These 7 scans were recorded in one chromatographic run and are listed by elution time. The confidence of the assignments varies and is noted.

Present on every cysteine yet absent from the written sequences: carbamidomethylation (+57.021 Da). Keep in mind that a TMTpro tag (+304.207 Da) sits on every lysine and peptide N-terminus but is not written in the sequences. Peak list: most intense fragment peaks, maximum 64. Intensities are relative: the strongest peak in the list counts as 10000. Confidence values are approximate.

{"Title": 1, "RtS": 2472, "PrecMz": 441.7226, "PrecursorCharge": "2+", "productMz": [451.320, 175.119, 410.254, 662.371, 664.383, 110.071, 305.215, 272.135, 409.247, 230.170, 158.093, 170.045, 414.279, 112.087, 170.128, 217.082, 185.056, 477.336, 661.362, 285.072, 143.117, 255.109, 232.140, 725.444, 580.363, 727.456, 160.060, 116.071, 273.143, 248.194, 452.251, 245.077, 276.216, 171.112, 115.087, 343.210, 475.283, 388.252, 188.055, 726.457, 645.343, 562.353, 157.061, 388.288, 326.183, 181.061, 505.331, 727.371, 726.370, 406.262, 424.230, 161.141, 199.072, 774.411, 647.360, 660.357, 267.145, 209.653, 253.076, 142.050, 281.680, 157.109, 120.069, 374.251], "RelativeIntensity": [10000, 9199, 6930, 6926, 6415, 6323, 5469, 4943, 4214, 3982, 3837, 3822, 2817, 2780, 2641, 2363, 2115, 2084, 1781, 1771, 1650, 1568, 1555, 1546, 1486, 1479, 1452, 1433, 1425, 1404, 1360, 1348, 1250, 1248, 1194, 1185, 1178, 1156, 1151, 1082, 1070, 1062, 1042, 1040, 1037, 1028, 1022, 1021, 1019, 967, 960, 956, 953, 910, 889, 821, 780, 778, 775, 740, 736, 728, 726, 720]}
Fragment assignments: no ion series assigned
Likeliest peptide: none found

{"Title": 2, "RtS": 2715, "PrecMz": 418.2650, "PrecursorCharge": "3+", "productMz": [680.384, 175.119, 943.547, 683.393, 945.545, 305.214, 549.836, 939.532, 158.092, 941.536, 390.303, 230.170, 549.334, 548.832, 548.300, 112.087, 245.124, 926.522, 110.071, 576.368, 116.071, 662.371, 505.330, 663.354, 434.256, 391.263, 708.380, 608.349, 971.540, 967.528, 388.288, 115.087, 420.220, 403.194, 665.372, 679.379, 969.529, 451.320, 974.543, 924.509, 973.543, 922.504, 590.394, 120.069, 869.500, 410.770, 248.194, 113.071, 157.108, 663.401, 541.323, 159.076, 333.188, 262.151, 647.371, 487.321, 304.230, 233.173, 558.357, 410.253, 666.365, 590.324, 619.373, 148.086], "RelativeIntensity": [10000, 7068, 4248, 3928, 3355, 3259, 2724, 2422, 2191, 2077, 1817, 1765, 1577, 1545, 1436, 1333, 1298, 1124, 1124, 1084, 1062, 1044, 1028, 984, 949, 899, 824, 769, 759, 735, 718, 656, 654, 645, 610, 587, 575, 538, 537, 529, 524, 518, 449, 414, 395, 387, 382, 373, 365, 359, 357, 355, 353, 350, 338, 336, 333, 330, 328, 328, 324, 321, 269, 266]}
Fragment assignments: no ion series assigned
Likeliest peptide: unassigned

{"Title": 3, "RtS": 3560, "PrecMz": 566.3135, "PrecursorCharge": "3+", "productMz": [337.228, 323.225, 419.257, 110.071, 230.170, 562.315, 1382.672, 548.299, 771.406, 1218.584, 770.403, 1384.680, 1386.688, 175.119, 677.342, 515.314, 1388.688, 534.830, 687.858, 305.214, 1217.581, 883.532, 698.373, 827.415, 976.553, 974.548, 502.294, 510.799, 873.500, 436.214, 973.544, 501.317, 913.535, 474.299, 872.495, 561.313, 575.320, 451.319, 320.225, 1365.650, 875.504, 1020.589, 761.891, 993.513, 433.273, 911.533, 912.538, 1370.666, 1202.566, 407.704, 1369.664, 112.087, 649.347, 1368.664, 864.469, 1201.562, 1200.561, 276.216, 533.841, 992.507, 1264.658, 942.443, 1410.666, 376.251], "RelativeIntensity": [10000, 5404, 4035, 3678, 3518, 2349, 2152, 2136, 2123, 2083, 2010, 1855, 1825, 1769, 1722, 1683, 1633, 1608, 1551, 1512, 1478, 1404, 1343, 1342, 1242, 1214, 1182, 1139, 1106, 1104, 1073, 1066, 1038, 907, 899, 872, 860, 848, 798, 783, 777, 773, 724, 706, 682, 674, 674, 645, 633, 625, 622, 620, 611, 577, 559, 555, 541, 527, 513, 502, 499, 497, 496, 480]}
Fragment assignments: [(175.119, "y1"), (575.320, "y10^2"), (1264.658, "y11"), (376.251, "b1"), (433.273, "b2"), (548.299, "b3"), (698.373, "b5-H2O"), (110.071, "immonium H"), (112.087, "immonium R-NH3"), (305.214, "whole tag")]
Likeliest peptide: AGDAPNRRSGHVR
Posterior probability: 0.50

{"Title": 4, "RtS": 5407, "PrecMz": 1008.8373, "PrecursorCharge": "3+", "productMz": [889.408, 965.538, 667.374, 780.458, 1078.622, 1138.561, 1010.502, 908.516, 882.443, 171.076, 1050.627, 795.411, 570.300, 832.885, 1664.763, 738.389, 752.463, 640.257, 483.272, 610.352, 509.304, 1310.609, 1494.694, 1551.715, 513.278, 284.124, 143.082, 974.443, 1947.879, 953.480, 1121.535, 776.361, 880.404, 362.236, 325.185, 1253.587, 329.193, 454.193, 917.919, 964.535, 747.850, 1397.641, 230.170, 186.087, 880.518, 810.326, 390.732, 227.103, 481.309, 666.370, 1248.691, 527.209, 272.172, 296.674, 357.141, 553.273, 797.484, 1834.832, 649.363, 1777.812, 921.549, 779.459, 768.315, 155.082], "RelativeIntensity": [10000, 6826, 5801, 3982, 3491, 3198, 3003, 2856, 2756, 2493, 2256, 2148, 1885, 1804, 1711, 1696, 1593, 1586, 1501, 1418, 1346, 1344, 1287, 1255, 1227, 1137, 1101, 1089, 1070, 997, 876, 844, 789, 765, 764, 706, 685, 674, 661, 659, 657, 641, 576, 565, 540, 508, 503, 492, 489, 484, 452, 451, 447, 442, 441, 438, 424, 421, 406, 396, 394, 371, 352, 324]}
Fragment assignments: no ion series assigned
Likeliest peptide: none found

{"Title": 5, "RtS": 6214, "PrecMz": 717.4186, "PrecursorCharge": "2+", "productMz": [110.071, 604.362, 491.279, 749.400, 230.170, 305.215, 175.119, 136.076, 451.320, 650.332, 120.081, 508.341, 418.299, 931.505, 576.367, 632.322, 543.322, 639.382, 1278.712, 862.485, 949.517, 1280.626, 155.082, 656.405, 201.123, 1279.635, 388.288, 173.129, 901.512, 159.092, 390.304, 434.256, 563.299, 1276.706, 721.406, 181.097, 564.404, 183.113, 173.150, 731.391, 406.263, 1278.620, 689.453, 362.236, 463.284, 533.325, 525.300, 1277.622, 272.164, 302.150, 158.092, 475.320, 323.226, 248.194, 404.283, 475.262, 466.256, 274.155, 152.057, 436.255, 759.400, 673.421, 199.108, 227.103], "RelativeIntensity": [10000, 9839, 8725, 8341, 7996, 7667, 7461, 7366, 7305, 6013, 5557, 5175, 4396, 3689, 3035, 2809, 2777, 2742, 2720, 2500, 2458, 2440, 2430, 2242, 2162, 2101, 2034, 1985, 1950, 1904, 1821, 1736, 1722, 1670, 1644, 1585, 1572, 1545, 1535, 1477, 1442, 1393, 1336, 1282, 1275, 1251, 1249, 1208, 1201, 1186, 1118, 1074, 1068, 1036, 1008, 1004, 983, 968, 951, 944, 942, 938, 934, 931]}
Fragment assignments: [(175.119, "y1"), (901.512, "y8"), (418.299, "b1"), (533.325, "b2"), (158.092, "y1-NH3"), (390.304, "a1"), (305.215, "whole tag")]
Likeliest peptide: LDTVQGILDR
Posterior probability: 0.35
Looks chimeric with: EESVISLQASYMGK, charge 3, m/z 717.40; its peaks: y1 451.320, y2 508.341, b2 563.299, y3 639.382, b3 650.332, b4 749.400, b5 862.485, b6 949.517

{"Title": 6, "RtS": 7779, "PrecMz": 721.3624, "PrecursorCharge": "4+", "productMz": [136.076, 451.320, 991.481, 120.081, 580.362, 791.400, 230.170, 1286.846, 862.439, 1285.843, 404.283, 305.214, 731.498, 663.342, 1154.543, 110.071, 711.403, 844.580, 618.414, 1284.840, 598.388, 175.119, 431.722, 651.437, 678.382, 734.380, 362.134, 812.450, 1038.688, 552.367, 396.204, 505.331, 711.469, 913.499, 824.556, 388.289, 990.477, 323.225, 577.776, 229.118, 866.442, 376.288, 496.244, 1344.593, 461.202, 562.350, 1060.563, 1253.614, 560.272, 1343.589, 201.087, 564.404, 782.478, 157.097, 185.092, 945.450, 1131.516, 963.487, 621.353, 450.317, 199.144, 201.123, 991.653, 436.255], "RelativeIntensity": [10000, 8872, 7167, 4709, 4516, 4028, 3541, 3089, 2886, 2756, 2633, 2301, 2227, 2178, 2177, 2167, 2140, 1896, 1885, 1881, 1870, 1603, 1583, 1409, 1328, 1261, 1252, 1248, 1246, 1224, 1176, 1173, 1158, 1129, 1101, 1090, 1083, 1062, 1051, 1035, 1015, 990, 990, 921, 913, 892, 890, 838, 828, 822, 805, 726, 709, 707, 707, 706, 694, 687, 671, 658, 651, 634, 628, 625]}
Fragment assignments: no ion series assigned
Likeliest peptide: not identified
Several fragments fit a peptide of similar m/z: VTLLLFK, charge 2, m/z 721.49; its peaks: y1 451.320, b2 505.331, y2 598.388, b3 618.414, y3 711.469, b4 731.498, y4 824.556, b5 844.580, b6 991.653, y6 1038.688

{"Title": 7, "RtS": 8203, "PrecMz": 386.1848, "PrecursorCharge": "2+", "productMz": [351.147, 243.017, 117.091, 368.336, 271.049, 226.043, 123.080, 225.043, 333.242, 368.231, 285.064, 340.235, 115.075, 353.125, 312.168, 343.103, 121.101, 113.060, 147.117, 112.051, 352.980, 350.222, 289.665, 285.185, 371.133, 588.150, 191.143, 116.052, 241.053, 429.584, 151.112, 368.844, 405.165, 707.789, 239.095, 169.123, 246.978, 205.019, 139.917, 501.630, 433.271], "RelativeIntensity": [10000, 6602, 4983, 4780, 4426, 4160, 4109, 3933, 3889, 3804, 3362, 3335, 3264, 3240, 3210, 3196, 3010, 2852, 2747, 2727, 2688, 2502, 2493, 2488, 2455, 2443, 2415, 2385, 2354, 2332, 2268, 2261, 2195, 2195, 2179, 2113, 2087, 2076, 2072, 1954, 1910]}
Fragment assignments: no ion series assigned
Likeliest peptide: none found

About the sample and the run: Sample origin: Homo sapiens. For digestion, trypsin was used. Fragment spectra were generated by HCD and measured on Orbitrap Exploris 480.